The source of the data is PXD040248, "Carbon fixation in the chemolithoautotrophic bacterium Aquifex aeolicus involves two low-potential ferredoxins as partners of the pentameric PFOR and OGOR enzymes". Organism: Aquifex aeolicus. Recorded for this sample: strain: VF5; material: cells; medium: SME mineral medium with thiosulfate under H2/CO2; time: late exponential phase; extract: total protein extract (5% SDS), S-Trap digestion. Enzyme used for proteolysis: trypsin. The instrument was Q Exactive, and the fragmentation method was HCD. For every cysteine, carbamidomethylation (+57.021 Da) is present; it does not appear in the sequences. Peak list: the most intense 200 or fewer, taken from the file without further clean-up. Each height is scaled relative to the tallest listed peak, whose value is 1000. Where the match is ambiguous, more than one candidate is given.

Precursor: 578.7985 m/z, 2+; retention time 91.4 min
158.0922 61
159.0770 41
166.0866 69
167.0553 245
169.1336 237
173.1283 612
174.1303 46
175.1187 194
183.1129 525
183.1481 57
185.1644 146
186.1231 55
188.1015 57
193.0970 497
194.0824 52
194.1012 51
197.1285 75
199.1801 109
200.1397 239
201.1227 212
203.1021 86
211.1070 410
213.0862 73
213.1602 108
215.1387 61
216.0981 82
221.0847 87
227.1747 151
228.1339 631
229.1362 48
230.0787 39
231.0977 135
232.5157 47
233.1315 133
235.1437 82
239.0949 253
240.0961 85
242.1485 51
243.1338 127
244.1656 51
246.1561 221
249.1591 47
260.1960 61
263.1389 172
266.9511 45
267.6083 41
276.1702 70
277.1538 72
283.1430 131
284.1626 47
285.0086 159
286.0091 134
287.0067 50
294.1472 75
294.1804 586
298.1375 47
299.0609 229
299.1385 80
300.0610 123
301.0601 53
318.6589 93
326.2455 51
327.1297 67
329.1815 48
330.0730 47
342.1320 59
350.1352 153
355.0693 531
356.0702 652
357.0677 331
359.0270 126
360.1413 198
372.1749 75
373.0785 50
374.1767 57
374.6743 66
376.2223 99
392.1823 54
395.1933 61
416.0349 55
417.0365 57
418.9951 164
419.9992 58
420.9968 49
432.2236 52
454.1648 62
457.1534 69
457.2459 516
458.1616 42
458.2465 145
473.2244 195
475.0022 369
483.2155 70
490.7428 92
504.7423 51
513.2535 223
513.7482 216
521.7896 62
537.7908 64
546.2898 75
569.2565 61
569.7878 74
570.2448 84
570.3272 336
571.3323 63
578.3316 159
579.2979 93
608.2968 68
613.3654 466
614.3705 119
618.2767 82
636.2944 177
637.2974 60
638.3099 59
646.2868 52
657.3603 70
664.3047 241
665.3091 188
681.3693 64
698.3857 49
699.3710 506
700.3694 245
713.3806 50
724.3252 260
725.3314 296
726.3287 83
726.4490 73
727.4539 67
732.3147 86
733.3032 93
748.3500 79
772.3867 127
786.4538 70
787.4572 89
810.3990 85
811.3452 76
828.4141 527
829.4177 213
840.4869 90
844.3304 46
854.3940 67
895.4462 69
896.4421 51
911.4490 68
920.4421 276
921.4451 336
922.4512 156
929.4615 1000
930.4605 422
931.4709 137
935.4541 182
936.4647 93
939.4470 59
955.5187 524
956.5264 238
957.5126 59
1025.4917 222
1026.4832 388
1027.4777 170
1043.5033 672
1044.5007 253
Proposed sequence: LNTEELYFK
Confidence: secure, 99%
Chemical formula: C54H81N11O17
Theoretical neutral mass: 1155.5812 Da
Error: +1.1 ppm
Matched intensity: 36%
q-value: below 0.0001
Protein match: MEMO1 family protein aq_890 (aq_890, O67039)
Taxon: Aquifex aeolicus
Neutral mass: 1155.582 Da
Annotation: a(2) = 200.1397 | b(2)-NH3 = 211.1070 | b(2) = 228.1339 | b(2) isotope = 229.1362 | y(2)-H2O = 276.1702 | y(2)-NH3 = 277.1538 | y(2) = 294.1804 | b(3) = 329.1815 | internal-TEE-H2O = 342.1320 | internal-TEE = 360.1413 | internal-EEL = 372.1749 | y(3) = 457.2459 | y(3) isotope = 458.2465 | internal-TEEL = 473.2244 | y(8)-H2O++ = 513.2535 | b(5)-H2O = 569.2565 | prec-H2O++ = 569.7878 | b(5)-NH3 = 570.2448 | y(4) = 570.3272 | y(4) isotope = 571.3323 | y(5) = 699.3710 | y(5) isotope = 700.3694 | y(6)-H2O = 810.3990 | y(6) = 828.4141 | y(6) isotope = 829.4177 | y(7)-H2O = 911.4490 | y(7) = 929.4615 | y(7) isotope = 930.4605 | y(7) 2nd isotope = 931.4709 | y(8)-H2O = 1025.4917 | y(8)-NH3 = 1026.4832 | y(8)-NH3 isotope = 1027.4777 | y(8) = 1043.5033 | y(8) isotope = 1044.5007